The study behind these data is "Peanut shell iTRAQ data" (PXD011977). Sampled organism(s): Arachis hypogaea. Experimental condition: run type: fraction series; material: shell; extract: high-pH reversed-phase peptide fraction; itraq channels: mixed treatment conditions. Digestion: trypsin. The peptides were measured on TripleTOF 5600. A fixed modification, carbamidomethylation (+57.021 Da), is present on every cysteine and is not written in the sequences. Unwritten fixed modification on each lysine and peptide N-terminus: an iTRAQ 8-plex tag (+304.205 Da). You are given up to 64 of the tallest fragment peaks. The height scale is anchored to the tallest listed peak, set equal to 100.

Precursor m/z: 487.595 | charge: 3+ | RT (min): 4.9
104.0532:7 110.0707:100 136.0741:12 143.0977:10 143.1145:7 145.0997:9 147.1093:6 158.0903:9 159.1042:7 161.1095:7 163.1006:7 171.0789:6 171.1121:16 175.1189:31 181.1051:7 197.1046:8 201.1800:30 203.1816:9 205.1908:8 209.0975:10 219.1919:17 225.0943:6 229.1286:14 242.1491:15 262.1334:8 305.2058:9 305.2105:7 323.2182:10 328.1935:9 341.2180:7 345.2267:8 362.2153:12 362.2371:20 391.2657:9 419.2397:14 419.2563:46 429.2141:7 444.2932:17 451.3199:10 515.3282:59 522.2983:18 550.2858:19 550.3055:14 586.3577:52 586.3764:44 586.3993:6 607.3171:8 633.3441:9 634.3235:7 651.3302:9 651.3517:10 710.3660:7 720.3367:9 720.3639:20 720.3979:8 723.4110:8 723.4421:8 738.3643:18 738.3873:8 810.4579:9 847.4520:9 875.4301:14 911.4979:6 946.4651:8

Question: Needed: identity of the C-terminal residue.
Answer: Arginine, symbol R.

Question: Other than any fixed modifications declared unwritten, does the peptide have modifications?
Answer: No reportable modification.

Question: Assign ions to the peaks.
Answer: 175.1189 (y1 +R), 345.2267 (y3 +VA), 444.2932 (y4 +V), 515.3282 (y5 +A), 586.3764 (y6 +A), 362.2153 (y7++ +H), 810.4579 (y8 +S), 911.4979 (y9 +T), 550.2858 (y11++ +GM), 362.2371 (b1 +G), 419.2563 (b2 +G), 550.3055 (b3 +M), 651.3517 (b4 +T), 738.3643 (b5 +S), 875.4301 (b6 +H), 946.4651 (b7 +A), 158.0903 (y1-NH3), 229.1286 (y2-NH3), 328.1935 (y3-NH3), 633.3441 (b4-H2O), 720.3639 (b5-H2O), 429.2141 (b6-H2O++), 391.2657 (a2), 522.2983 (a3), 171.1121 (internal AV), 242.1491 (internal AAV), 341.2180 (internal AAVV), 104.0532 (Imm-M), 110.0707 (Imm-H), 305.2105 (intact tag)

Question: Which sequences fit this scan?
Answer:
1. GGMTSHAAVVAR (prob. 99%)